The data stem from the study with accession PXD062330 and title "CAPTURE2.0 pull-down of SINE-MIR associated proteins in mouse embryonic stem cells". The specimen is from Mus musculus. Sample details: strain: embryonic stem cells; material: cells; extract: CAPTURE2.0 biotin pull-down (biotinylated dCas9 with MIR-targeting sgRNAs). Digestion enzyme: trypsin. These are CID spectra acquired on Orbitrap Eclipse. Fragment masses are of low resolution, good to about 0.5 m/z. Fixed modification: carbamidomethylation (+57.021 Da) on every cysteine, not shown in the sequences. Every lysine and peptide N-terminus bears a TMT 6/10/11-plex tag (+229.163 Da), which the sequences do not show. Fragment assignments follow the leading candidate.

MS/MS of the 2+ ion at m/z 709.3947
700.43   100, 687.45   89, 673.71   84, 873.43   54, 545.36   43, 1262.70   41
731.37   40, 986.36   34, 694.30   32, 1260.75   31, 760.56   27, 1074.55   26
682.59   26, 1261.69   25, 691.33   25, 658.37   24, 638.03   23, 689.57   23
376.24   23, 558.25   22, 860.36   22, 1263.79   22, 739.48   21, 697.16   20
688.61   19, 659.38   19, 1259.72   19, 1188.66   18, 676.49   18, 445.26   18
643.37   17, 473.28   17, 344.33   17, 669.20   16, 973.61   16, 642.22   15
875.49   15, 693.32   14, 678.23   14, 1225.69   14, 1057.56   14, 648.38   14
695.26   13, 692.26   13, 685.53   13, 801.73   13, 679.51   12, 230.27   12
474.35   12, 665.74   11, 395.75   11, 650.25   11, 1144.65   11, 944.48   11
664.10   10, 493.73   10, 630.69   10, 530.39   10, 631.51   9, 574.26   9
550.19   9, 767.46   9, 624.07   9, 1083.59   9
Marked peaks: y(5)+ (545.36), y(7)+ +GE (731.37), y(8)+ +E (860.36), y(9)+ +L (973.61), y(10)+ +T (1074.55), b(1)+ +N (344.33), b(2)+ +T (445.26), b(3)+ +L (558.25), b(4)+ +E (687.45), b(6)+ +GE (873.43), b(7)+ +L (986.36), b(8)+ +A (1057.56), b(9)+ +S (1144.65), b(4)-H2O+ (669.20), b(10)-H2O+ (1225.69), a(3)+ (530.39), prec-H2O++ (700.43), b(4)+ isotope (688.61)
Putative peptide: NTLEGELASVR
Confidence: 99%
PTMs: only the fixed ones; Chemical formula: C57[13C]4H105N16[15N]O21; Theoretical neutral mass: 1416.7775 Da; Intensity explained: 40%; Backbone bonds with an ion: 8 of 10; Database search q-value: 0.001; Stretches of unproven order: G5-E6, V10-R11